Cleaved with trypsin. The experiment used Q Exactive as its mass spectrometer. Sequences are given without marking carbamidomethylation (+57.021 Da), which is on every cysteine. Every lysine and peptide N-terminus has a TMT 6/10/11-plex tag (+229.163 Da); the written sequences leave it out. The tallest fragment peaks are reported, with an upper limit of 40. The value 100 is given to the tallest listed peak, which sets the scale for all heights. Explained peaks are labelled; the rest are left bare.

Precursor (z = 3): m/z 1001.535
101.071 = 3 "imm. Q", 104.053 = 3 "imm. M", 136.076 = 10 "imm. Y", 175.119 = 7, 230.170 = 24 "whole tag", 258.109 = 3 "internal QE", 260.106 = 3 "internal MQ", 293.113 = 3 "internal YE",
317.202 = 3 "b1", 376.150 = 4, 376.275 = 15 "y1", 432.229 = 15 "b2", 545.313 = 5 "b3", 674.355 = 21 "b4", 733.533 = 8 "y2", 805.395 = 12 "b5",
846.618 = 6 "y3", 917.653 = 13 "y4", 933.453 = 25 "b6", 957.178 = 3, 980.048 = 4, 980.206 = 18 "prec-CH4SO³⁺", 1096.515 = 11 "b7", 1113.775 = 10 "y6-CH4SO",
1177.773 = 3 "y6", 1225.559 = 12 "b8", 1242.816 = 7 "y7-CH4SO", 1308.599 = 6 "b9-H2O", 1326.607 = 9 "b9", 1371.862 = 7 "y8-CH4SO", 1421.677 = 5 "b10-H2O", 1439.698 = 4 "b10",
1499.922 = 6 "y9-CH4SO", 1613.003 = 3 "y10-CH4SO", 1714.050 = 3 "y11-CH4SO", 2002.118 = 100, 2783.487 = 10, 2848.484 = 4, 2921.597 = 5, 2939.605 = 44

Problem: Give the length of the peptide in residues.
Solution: It contains 19 residues.

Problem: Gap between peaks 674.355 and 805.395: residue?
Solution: The peaks are 131.040 apart, matching methionine (M) with residue mass 131.040.

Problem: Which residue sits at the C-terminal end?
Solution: K, that is, lysine.

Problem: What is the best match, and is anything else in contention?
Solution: SDLEMQYETLQEELM[Oxidation]ALKK
Match confidence: 99%
Also possible: none in contention